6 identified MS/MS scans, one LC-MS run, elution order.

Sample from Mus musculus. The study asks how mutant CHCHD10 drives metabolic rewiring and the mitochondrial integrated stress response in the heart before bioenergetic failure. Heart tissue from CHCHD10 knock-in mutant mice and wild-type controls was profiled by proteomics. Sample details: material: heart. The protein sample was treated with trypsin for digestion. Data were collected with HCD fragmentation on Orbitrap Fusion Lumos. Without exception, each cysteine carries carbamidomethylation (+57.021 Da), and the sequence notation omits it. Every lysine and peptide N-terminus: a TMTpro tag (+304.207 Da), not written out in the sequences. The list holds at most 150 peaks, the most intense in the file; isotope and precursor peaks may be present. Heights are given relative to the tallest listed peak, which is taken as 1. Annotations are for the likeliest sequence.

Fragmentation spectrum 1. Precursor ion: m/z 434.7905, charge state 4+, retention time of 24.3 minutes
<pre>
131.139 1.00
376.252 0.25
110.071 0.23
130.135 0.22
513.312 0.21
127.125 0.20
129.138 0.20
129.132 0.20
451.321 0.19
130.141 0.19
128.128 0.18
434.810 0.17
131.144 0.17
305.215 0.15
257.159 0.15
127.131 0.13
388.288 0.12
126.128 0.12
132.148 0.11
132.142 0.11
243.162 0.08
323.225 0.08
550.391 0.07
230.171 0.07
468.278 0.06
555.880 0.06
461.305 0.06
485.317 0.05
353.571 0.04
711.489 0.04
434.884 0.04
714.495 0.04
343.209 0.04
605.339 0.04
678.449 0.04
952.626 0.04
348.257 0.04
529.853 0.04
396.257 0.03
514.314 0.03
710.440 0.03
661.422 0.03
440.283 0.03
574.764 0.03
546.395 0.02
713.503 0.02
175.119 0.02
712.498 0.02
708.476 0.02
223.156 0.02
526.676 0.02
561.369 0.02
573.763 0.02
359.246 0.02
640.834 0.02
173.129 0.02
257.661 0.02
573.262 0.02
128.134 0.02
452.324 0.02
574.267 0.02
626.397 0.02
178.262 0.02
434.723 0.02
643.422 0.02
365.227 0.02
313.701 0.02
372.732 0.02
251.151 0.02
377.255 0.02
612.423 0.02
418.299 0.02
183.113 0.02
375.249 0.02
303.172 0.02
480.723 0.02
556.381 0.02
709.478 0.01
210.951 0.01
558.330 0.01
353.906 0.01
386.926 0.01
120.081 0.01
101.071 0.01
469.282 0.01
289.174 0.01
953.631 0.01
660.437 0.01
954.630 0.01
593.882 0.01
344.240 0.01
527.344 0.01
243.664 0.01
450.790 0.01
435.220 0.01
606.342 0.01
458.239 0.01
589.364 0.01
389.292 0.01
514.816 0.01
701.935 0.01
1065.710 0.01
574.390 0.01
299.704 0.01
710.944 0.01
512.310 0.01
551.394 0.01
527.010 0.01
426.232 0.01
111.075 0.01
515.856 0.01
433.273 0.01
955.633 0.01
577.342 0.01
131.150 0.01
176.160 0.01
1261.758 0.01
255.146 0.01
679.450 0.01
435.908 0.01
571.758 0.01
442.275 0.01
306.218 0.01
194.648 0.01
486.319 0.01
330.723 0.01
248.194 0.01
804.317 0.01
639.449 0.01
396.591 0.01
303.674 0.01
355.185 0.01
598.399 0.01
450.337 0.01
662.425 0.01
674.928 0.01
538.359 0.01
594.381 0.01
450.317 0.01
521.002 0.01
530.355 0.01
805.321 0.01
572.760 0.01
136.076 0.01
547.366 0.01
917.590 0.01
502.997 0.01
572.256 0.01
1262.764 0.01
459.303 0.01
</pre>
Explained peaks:
- y1, 451.321
- y2, 550.391
- y3, 678.449
- y4++, 555.880
- y5++, 612.423
- b1, 376.252
- b2, 513.312
- b2++, 257.159
- b3, 626.397
- b3++, 313.701
- b4++, 529.853
- b4+++, 353.571
- b5++, 593.882
- b5+++, 396.257
- b6++, 643.422
- y3-H2O, 660.437
- y3-NH3, 661.422
- y4-NH3++, 547.366
- a1, 348.257
- a2, 485.317
- a3, 598.399
- internal HL-CO, 223.156
- internal HL, 251.151
- internal LK, 546.395
- internal KQ, 561.369
- imm(Q), 101.071
- imm(H), 110.071
- cleaved tag, 305.215
- reporter, 126.128
- reporter, 127.125
- reporter, 127.131
- reporter, 128.128
- reporter, 128.134
- reporter, 129.132
- reporter, 129.138
- reporter, 130.135
- reporter, 130.141
- reporter, 131.139
- reporter, 131.144
- reporter, 131.150
- reporter, 132.142
- reporter, 132.148
- imm(H) isotope, 111.075
- b2++ isotope, 257.661
- cleaved tag isotope, 306.218
- b4+++ isotope, 353.906
- b1 isotope, 377.255
- b5+++ isotope, 396.591
- y1 isotope, 452.324
- a2 isotope, 486.319
- b2 isotope, 514.314
- b4++ isotope, 530.355
- y2 isotope, 551.394
- y4++ isotope, 556.381
- b5++ isotope, 594.381
- y3-NH3 isotope, 662.425
- y3 isotope, 679.450
Call: AHLKQVK (high, 99%)
Elemental formula: C61[13C]21H141N15[15N]6O18

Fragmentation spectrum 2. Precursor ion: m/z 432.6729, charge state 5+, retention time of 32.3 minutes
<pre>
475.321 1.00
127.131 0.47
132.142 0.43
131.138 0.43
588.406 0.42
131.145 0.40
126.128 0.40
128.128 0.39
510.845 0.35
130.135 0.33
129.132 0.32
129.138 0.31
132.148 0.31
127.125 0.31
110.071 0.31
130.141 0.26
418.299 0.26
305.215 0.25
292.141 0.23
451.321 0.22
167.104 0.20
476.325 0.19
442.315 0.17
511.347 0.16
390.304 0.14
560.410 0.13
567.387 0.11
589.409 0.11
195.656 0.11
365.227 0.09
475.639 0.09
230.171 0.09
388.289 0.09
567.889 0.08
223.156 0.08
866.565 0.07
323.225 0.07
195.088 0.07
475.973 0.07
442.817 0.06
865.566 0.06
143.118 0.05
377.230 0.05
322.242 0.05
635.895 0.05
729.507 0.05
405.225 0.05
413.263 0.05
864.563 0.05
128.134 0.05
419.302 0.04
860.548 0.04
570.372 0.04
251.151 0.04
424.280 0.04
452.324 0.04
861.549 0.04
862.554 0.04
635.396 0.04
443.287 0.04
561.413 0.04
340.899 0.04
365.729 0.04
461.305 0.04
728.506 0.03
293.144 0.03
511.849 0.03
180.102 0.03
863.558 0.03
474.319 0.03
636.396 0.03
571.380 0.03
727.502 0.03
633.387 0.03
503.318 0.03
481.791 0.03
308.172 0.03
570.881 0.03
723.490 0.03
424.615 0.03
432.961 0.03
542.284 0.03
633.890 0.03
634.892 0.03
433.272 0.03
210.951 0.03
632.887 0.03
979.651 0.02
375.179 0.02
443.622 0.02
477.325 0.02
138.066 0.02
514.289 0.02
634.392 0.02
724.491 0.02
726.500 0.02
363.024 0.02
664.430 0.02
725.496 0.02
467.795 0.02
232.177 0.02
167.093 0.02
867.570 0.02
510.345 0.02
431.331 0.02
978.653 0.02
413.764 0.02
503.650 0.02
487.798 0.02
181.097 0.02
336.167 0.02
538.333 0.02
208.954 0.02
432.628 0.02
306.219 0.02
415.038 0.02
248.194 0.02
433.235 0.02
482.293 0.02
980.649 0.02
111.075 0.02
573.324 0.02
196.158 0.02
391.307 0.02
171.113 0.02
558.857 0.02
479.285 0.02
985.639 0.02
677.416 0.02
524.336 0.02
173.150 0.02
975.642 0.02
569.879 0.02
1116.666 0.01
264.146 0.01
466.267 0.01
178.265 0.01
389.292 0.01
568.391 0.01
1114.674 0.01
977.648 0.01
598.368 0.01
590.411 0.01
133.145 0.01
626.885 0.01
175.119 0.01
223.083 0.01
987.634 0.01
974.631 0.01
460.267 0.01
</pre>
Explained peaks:
- y1, 451.321
- y2++, 442.315
- y3++, 510.845
- y3+++, 340.899
- y4++, 567.387
- y5+++, 424.280
- y6++, 664.430
- y6+++, 443.287
- y7+++, 475.639
- b1, 418.299
- b2, 475.321
- b3, 588.406
- a1, 390.304
- a3, 560.410
- internal GI-CO, 143.118
- internal GH-CO, 167.093
- internal GI, 171.113
- internal GH, 195.088
- internal HI-CO, 223.156
- internal HI, 251.151
- internal PGH, 292.141
- internal GHI, 308.172
- internal PGHI, 405.225
- internal PGHIH, 542.284
- internal HK, 570.372
- imm(H), 110.071
- cleaved tag, 305.215
- reporter, 126.128
- reporter, 127.125
- reporter, 127.131
- reporter, 128.128
- reporter, 128.134
- reporter, 129.132
- reporter, 129.138
- reporter, 130.135
- reporter, 130.141
- reporter, 131.138
- reporter, 131.145
- reporter, 132.142
- reporter, 132.148
- reporter, 133.145
- imm(H) isotope, 111.075
- internal PGH isotope, 293.144
- cleaved tag isotope, 306.219
- a1 isotope, 391.307
- b1 isotope, 419.302
- y5+++ isotope, 424.615
- y2++ isotope, 442.817
- y6+++ isotope, 443.622
- y1 isotope, 452.324
- y7+++ isotope, 475.973
- b2 isotope, 476.325
- b2 2nd isotope, 477.325
- y3++ isotope, 511.347
- y3++ 2nd isotope, 511.849
- a3 isotope, 561.413
- y4++ isotope, 567.889
- y4++ 2nd isotope, 568.391
- internal HK isotope, 571.380
- b3 isotope, 589.409
- b3 2nd isotope, 590.411
Call: IGIM[Oxidation]PGHIHKK (high, 98%)
Elemental formula: C80[13C]21H170N20[15N]6O22S

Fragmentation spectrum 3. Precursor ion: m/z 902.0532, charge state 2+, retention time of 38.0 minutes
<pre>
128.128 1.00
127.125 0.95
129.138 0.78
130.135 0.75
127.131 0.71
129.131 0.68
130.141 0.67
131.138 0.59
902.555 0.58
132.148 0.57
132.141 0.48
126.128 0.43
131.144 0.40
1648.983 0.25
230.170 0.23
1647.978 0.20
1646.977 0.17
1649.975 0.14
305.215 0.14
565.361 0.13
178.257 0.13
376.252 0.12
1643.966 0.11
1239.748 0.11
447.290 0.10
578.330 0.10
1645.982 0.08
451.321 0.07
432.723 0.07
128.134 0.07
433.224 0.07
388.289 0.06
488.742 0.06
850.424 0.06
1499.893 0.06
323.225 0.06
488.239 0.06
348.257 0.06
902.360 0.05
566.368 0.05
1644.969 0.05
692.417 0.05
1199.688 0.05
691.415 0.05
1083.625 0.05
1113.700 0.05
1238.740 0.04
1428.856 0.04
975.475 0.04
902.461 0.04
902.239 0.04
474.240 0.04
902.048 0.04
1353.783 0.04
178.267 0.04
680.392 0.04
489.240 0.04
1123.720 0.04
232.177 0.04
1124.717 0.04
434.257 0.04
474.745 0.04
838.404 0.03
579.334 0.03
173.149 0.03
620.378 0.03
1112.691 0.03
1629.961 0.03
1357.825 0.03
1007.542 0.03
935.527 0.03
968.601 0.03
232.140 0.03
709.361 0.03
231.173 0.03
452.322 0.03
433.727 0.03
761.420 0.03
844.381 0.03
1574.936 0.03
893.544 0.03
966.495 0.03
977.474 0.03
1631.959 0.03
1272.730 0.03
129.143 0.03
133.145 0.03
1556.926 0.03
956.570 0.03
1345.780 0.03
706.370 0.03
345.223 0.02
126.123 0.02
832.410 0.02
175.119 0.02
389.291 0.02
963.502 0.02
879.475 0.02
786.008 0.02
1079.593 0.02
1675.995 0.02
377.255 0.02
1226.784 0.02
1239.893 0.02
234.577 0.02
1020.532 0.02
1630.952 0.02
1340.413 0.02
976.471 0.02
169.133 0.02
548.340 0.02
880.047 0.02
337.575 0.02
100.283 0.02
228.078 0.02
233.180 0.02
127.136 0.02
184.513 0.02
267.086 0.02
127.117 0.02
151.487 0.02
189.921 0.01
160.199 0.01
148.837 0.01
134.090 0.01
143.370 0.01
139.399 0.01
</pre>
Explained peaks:
- y1, 451.321
- y2, 565.361
- y3, 680.392
- y4, 1112.691
- b1, 376.252
- b2, 447.290
- b3, 578.330
- b4, 691.415
- b5, 1123.720
- b6, 1238.740
- y2-NH3, 548.340
- a1, 348.257
- parent-NH3++, 893.544
- parent++, 902.048
- cleaved tag, 305.215
- reporter, 126.123
- reporter, 126.128
- reporter, 127.125
- reporter, 127.131
- reporter, 127.136
- reporter, 128.128
- reporter, 128.134
- reporter, 129.131
- reporter, 129.138
- reporter, 129.143
- reporter, 130.135
- reporter, 130.141
- reporter, 131.138
- reporter, 131.144
- reporter, 132.141
- reporter, 132.148
- reporter, 133.145
- b1 isotope, 377.255
- y1 isotope, 452.322
- y2 isotope, 566.368
- b3 isotope, 579.334
- b5 isotope, 1124.717
Call: AAMLKDNK (high, 99%)
Elemental formula: C61[13C]21H142N14[15N]6O21S

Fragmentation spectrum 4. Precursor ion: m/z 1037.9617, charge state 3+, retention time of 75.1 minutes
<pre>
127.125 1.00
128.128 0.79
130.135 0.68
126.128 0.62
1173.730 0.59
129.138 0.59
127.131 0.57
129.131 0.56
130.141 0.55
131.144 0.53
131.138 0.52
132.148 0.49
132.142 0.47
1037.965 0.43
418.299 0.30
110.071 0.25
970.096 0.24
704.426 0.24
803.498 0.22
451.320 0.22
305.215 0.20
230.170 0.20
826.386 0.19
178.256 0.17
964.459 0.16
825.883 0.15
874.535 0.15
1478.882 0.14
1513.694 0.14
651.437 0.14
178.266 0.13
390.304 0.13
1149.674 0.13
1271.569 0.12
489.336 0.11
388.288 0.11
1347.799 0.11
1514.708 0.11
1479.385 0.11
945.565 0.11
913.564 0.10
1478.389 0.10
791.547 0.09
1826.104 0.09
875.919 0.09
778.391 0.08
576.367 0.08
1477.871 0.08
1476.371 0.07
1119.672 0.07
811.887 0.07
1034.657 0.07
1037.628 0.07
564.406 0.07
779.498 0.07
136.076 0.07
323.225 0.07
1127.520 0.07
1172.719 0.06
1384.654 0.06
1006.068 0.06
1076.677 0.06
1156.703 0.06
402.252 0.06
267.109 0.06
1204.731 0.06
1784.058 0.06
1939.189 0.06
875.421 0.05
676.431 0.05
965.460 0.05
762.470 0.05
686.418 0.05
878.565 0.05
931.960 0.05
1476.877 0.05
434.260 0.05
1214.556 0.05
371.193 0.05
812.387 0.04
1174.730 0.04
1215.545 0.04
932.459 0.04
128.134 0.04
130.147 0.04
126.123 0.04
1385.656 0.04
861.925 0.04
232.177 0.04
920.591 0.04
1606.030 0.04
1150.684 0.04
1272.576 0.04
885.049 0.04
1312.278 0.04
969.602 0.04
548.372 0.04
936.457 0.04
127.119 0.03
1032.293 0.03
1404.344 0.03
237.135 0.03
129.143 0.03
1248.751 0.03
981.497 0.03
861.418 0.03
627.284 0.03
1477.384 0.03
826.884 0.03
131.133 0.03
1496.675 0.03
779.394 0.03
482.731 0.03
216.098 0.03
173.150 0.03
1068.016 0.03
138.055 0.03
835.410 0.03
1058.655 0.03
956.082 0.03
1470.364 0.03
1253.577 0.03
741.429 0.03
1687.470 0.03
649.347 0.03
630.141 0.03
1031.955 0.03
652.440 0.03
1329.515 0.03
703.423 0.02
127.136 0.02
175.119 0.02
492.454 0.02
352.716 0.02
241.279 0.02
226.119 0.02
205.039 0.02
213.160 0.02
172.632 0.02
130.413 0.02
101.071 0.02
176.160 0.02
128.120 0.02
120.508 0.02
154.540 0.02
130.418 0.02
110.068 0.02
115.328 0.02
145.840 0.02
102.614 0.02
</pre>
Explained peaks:
- y1, 451.320
- y4, 791.547
- y5, 920.591
- y7, 1076.677
- y8, 1173.730
- y9, 1606.030
- y10++, 885.049
- y11, 1826.104
- y11++, 913.564
- y15++, 1119.672
- y17++, 1204.731
- y19++, 1312.278
- y20++, 1347.799
- b1, 418.299
- b2, 489.336
- b3, 576.367
- b4, 704.426
- b5, 803.498
- b6, 874.535
- b7, 945.565
- b8, 1058.655
- y8-NH3, 1156.703
- b4-H2O, 686.418
- a1, 390.304
- a3, 548.372
- a4, 676.431
- parent-H2O+++, 1031.955
- parent+++, 1037.965
- internal SQ, 216.098
- internal AALD, 371.193
- imm(Q), 101.071
- imm(Y), 136.076
- cleaved tag, 305.215
- reporter, 126.123
- reporter, 126.128
- reporter, 127.119
- reporter, 127.125
- reporter, 127.131
- reporter, 127.136
- reporter, 128.128
- reporter, 128.134
- reporter, 129.131
- reporter, 129.138
- reporter, 129.143
- reporter, 130.135
- reporter, 130.141
- reporter, 130.147
- reporter, 131.133
- reporter, 131.138
- reporter, 131.144
- reporter, 132.142
- reporter, 132.148
- parent-H2O+++ isotope, 1032.293
- y8 isotope, 1174.730
Call: IASQVAALDLGYKPGVEAIRK (high, 99%)
Elemental formula: C123[13C]21H242N30[15N]6O38

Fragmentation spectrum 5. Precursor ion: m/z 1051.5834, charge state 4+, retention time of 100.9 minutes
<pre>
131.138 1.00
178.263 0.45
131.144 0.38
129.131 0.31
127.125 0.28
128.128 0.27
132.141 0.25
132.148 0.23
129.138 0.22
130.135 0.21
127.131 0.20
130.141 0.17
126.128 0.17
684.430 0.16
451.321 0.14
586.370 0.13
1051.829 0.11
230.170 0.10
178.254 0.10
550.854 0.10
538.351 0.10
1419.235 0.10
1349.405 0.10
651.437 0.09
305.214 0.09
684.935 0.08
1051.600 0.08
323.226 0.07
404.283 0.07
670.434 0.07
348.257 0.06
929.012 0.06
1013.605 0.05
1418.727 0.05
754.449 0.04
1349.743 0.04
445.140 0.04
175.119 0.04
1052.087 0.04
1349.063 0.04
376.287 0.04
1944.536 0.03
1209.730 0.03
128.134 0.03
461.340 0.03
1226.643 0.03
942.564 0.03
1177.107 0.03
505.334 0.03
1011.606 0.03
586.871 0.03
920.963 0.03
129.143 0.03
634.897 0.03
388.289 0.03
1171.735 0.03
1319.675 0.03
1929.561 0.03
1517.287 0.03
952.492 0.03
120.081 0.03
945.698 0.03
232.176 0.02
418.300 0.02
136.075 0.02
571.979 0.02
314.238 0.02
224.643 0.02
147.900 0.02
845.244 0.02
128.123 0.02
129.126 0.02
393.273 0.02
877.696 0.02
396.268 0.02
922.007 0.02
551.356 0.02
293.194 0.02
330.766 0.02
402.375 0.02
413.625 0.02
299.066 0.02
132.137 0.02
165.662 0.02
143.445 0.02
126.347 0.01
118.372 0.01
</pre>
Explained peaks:
- y1, 451.321
- y2, 538.351
- y3, 651.437
- y11++, 754.449
- y14++, 929.012
- y18++, 1177.107
- y19++, 1226.643
- y21++, 1319.675
- y23++, 1418.727
- b1, 404.283
- b2, 505.334
- b4++, 550.854
- b5, 1171.735
- b5++, 586.370
- b6++, 634.897
- b7++, 684.430
- a1, 376.287
- imm(F), 120.081
- imm(Y), 136.075
- cleaved tag, 305.214
- reporter, 126.128
- reporter, 127.125
- reporter, 127.131
- reporter, 128.123
- reporter, 128.128
- reporter, 128.134
- reporter, 129.126
- reporter, 129.131
- reporter, 129.138
- reporter, 129.143
- reporter, 130.135
- reporter, 130.141
- reporter, 131.138
- reporter, 131.144
- reporter, 132.137
- reporter, 132.141
- reporter, 132.148
- b4++ isotope, 551.356
- b5++ isotope, 586.871
- b7++ isotope, 684.935
- y23++ isotope, 1419.235
Call: VTYKAPVPTGEVYFADSFDRGSLSGWILSK (fairly high, 90%)
Elemental formula: C177[13C]21H303N39[15N]6O54

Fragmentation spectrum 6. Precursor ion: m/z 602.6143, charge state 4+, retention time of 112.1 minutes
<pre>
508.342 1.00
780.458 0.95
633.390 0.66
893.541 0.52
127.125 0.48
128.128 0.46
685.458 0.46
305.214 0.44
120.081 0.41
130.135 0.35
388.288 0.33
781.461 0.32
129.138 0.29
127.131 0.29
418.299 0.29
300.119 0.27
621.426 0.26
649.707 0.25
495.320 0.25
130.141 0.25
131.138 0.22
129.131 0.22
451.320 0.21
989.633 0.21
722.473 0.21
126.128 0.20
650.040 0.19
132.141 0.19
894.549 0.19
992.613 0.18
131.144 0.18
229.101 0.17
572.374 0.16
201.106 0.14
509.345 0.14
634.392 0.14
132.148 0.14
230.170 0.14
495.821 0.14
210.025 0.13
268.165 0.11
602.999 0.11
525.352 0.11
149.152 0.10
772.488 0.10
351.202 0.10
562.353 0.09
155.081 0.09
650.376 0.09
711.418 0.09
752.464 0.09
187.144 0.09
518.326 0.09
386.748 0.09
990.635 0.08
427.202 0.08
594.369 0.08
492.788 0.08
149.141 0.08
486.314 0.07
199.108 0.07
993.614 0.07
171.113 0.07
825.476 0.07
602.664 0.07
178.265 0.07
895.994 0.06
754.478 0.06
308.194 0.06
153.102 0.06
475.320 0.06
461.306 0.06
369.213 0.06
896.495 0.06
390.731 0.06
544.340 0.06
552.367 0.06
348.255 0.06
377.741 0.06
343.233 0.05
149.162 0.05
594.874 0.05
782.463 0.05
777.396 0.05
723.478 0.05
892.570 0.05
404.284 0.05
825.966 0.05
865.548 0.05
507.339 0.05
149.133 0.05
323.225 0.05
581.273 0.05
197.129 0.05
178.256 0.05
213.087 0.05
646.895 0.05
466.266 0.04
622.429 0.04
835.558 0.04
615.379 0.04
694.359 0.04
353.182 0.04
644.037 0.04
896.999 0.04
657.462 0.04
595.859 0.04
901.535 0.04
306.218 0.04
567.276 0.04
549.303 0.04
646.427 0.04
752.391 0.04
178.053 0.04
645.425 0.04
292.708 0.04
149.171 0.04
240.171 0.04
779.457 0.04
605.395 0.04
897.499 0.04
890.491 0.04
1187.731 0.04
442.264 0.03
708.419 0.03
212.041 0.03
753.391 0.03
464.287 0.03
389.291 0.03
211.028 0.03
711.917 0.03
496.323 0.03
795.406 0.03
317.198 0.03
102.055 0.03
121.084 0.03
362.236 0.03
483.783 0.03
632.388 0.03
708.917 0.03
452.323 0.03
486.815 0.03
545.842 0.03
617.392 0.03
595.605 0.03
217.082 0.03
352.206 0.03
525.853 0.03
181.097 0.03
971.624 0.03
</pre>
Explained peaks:
- y1, 451.320
- y2, 508.342
- y3, 621.426
- y4, 722.473
- y5, 835.558
- y7, 989.633
- y7++, 495.320
- y8++, 545.842
- y9, 1187.731
- y9++, 594.369
- y11++, 708.419
- b1, 362.236
- b2, 475.320
- b3, 562.353
- b4, 633.390
- b5, 780.458
- b6, 893.541
- b7, 992.613
- y7-H2O, 971.624
- y7-H2O++, 486.314
- b3-H2O, 544.340
- b4-H2O, 615.379
- a4, 605.395
- a5, 752.464
- a6, 865.548
- internal PG, 155.081
- internal GL, 171.113
- internal PT-H2O, 181.097
- internal VP, 197.129
- internal PT, 199.108
- internal PM-CO, 201.106
- internal PM, 229.101
- internal PGL, 268.165
- internal PTPG, 353.182
- internal TPGL, 369.213
- internal PMPT, 427.202
- internal PTPGL, 466.266
- internal PMPTPG, 581.273
- imm(F), 120.081
- cleaved tag, 305.214
- reporter, 126.128
- reporter, 127.125
- reporter, 127.131
- reporter, 128.128
- reporter, 129.131
- reporter, 129.138
- reporter, 130.135
- reporter, 130.141
- reporter, 131.138
- reporter, 131.144
- reporter, 132.141
- reporter, 132.148
- imm(F) isotope, 121.084
- cleaved tag isotope, 306.218
- y1 isotope, 452.323
- y7-H2O++ isotope, 486.815
- y7++ isotope, 495.821
- y7++ 2nd isotope, 496.323
- y2 isotope, 509.345
- y9++ isotope, 594.874
- y3 isotope, 622.429
- b4 isotope, 634.392
- y11++ isotope, 708.917
- y4 isotope, 723.478
- b5 isotope, 781.461
- b5 2nd isotope, 782.463
- b6 isotope, 894.549
- y7 isotope, 990.635
- b7 isotope, 993.614
Call: GISAFLVPMPTPGLTLGK (high, 99%)
Elemental formula: C100[13C]14H189N21[15N]4O28S